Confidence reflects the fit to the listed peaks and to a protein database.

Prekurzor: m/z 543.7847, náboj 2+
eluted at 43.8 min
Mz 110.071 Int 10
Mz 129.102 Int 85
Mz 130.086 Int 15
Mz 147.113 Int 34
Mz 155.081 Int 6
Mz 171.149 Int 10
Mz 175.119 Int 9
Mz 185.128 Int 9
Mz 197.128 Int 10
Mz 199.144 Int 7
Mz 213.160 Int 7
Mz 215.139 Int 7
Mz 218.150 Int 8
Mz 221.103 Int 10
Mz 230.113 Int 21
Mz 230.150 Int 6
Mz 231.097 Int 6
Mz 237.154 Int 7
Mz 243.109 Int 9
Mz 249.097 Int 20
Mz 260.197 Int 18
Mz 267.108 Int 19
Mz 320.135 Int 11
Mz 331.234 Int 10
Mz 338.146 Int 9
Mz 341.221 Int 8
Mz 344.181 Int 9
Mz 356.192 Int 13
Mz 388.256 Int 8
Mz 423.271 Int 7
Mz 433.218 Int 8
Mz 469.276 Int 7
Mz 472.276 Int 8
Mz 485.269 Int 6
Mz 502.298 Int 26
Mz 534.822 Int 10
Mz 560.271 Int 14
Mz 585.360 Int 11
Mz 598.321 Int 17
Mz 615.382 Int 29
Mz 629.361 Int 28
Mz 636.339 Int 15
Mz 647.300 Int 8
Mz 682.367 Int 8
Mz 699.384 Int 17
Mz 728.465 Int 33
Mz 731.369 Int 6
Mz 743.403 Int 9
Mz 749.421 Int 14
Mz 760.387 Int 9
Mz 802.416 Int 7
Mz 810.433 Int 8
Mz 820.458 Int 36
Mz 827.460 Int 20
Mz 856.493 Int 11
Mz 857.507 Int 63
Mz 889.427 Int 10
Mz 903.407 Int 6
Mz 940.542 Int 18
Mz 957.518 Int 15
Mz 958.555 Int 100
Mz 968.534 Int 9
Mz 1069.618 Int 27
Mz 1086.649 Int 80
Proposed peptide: EHALMSGTIK [secure]
Chemical formula: C46H79N13O15S | Mass error: +0.8 ppm | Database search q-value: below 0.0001 | Precursor neutral mass: 1085.555 Da
Explained peaks: 129.10 = y1-H2O+, 820.46 = y8+, 147.11 = y1+, 249.10 = b2-H2O+, 267.11 = b2+, 260.20 = y2+, 130.09 = y1-NH3+, 957.52 = y9+, 636.34 = y6+, 749.42 = y7+, 320.14 = b3-H2O+, 110.07 = immonium H, 338.15 = b3+, 433.22 = b4-H2O+
Looks chimeric with: KTEIINQIK (2+, m/z 543.83): 230.15 = b2+, 388.26 = y3+, 472.28 = b4+, 502.30 = y4+, 585.36 = b5+, 615.38 = y5+, 728.47 = y6+, 827.46 = b7+, 857.51 = y7+, 940.54 = b8+, 958.56 = y8+

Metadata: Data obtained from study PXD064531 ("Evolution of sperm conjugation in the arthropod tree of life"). Experimental condition: organism: Cuerna striata; material: spermatostyles (pooled from several males); extract: SDS-PAGE gel slice, in-gel tryptic digest; fraction: gel slice 2. Digest: trypsin. Analysis was carried out on Orbitrap Fusion Lumos.